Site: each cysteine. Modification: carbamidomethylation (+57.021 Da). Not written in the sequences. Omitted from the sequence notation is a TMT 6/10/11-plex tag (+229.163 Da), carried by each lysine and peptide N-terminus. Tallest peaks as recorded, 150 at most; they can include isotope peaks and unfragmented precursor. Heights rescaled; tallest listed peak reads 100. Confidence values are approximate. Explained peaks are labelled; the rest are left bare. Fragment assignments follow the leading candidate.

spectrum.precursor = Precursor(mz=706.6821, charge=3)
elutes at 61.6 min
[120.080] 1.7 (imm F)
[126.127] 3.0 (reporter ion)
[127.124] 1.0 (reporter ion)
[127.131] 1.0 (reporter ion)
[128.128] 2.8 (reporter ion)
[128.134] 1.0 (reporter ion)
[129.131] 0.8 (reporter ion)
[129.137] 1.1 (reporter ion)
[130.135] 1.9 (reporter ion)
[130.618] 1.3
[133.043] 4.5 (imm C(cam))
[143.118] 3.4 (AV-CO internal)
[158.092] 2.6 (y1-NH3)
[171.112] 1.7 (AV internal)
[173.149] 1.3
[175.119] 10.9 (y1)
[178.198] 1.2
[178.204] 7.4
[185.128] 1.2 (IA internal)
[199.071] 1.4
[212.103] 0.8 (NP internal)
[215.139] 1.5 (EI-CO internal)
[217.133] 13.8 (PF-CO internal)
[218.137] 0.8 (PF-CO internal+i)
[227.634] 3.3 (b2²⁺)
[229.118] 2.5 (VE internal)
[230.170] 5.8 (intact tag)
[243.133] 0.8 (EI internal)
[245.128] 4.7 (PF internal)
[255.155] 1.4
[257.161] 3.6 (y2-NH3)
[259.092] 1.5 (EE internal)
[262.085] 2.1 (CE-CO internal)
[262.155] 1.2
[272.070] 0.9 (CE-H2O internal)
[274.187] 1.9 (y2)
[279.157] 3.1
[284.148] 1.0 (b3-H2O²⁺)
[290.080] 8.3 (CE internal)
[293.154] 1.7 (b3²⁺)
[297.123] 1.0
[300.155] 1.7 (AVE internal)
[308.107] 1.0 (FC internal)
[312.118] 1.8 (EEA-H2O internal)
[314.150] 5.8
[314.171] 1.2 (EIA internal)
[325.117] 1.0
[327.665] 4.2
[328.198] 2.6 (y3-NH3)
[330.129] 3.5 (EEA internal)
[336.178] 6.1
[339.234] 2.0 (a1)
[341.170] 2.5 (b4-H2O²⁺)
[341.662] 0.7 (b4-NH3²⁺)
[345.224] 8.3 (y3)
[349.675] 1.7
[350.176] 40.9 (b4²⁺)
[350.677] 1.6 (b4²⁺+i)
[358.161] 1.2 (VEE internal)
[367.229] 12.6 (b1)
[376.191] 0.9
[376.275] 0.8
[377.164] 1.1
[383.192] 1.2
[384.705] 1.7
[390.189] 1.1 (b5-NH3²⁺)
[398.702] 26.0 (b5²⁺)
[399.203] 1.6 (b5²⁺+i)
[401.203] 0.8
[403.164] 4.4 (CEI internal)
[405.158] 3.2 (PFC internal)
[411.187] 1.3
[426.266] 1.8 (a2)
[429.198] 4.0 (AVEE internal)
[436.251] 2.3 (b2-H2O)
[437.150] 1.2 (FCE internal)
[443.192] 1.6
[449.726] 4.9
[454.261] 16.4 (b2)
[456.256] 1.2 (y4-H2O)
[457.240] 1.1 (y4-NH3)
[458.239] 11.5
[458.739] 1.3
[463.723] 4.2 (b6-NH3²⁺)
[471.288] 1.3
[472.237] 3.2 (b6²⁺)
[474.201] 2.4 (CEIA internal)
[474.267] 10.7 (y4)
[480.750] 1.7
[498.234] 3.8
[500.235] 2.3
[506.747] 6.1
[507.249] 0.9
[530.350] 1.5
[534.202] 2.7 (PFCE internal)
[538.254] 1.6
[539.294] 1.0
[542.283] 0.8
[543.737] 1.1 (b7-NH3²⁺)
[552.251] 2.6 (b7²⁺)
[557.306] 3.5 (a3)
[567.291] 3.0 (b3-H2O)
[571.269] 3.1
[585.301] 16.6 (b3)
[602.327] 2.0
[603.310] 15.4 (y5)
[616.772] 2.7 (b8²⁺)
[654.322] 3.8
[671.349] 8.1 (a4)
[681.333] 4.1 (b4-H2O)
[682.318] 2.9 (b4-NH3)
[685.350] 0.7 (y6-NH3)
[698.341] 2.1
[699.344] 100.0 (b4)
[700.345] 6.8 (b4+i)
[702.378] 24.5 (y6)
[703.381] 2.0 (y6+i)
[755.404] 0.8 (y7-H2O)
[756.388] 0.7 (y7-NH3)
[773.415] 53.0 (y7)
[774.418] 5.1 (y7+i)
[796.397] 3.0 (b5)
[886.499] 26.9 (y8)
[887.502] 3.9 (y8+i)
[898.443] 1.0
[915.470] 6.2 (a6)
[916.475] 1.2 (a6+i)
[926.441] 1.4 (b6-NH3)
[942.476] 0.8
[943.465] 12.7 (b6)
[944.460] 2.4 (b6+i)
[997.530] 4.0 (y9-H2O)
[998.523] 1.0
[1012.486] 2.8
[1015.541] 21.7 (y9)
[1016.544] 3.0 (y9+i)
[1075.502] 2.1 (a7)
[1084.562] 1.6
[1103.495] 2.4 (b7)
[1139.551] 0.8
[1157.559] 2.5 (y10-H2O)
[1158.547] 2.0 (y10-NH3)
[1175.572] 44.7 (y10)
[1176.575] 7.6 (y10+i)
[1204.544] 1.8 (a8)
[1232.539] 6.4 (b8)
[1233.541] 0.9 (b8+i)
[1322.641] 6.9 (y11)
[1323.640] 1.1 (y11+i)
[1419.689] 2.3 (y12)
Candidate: HSMNPFCEIAVEEAVR (firm)
Mods: only the fixed ones; Elemental formula: C88[13C]4H145N24[15N]O28S2; Calculated monoisotopic mass: 2117.0237 Da; Mass error: +0.4 ppm; Share of listed intensity explained: 87%; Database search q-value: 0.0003

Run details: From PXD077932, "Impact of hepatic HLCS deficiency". Biological source: Mus musculus. Recorded for this sample: run type: fraction series; material: liver; genotype: Hlcs floxed; time: 24 h fasted; tmt mix: eGFP-injected control and iCre-injected Hlcs liver knockout; fraction: 14. The digest was prepared with trypsin. Instrument used: Orbitrap Fusion Lumos. Fragmentation used: HCD.